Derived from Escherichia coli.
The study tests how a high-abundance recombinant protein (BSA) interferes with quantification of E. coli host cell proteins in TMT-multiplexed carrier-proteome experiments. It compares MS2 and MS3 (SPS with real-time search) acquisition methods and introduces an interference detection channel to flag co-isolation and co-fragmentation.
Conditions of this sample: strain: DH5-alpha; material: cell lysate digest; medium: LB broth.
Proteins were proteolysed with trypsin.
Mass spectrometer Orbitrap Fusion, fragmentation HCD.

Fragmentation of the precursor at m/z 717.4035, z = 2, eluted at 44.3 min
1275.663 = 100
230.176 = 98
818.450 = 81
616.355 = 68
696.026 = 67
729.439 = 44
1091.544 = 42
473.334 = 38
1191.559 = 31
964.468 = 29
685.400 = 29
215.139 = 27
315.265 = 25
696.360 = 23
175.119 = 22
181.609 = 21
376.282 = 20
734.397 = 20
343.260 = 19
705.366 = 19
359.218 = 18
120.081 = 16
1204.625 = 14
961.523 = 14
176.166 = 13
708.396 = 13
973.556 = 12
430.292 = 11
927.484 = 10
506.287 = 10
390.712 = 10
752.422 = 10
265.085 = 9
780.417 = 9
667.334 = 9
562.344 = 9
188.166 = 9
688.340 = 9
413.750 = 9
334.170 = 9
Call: [TMT6plex]-ISADLPFAQSR (prob. 99%)
PTMs: a TMT 6/10/11-plex tag on the N-terminus; Precursor error: +3.3 ppm; Intensity explained: 40%; Protein: Thiol peroxidase (tpx, P0A864); Position in protein: 83-93; Observed mass: 1432.792 Da; Peptide ends: one end was not made by the enzyme; Residues the ladder does not order: A3-D4, P6-F7, A8-S10
Assignments:
* 120.081 = imm. F
* 175.119 = y1+
* 315.265 = a1+
* 343.260 = b1+
* 430.292 = b2+
* 473.334 = a3+
* 616.355 = b4+
* 688.340 = y6-NH3+
* 705.366 = y6+
* 708.396 = parent-H2O++
* 729.439 = b5+
* 818.450 = y7+
* 973.556 = b7+
* 1091.544 = y10+